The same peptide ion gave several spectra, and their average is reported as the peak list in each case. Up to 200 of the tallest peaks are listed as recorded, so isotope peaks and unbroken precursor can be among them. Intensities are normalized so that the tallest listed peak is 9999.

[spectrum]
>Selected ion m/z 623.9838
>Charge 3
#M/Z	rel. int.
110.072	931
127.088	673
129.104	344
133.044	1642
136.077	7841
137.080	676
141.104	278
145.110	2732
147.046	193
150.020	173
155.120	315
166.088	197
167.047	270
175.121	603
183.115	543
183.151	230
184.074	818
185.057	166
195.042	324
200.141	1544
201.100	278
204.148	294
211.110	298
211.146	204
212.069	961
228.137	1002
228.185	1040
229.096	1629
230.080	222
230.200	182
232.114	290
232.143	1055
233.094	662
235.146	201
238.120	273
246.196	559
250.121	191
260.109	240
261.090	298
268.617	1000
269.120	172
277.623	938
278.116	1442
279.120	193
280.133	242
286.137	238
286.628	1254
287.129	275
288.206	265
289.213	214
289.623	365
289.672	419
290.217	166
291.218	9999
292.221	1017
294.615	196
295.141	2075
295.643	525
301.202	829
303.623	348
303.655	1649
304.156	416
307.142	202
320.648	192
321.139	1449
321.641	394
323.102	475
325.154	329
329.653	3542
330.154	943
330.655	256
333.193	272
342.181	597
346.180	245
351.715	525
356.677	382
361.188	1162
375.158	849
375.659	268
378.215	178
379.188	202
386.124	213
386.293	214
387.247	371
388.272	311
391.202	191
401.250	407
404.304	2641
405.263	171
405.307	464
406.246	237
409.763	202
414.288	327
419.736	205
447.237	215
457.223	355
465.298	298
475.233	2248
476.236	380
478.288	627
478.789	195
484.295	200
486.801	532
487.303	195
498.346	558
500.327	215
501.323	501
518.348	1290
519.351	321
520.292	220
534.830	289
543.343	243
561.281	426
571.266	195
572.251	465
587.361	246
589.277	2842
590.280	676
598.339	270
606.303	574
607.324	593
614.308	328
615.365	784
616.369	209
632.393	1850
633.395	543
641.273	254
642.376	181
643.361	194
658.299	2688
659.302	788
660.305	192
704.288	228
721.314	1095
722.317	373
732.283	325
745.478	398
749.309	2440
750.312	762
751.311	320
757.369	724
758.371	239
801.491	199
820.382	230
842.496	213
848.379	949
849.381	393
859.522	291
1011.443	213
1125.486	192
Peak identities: 133.044: imm C(cam), 136.077: imm Y, 137.080: imm Y 13C, 145.110: tag ion, 200.141: int NI-CO, 201.100: int NN-CO, 204.148: a1, 228.137: int NI, 229.096: int NN, 232.114: int C(cam)V-CO, 232.143: b1, 250.121: int YN-CO, 260.109: int C(cam)V, 278.116: int YN, 279.120: int YN 13C, 291.218: y1, 292.221: y1 13C, 333.193: a2, 342.181: int NIN, 361.188: b2, 386.293: y2-H2O, 391.202: int YNI, 404.304: y2, 405.307: y2 13C, 447.237: a3, 457.223: b3-H2O, 475.233: b3, 476.236: b3 13C, 501.323: y3-NH3, 518.348: y3, 519.351: y3 13C, 561.281: a4, 571.266: b4-H2O, 572.251: b4-NH3, 589.277: b4, 590.280: b4 13C, 615.365: y4-NH3, 616.369: y4-NH3 13C, 632.393: y4, 633.395: y4 13C, 721.314: a5, 722.317: a5 13C, 732.283: b5-NH3, 745.478: y5, 749.309: b5, 750.312: b5 13C, 751.311: b5 13C2, 820.382: a6, 842.496: y6-NH3, 848.379: b6, 849.381: b6 13C, 859.522: y6, 1011.443: b7, 1125.486: b8
Candidate: (itraq4)-SENNC(cam)VYNINNIK(itraq4)
Posterior probability: 0.99
Close rivals: -
Modifications: an iTRAQ 4-plex tag on the N-terminus, carbamidomethylation on C5 and an iTRAQ 4-plex tag on K13 | Formula: C73[13C]6H128N22[15N]2O26S | Theoretical neutral mass: 1868.9294 Da | Matched intensity: 56% | Bonds covered: 12 of 12

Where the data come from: Species of origin: Plasmodium falciparum. MS2 fragmentation method: HCD.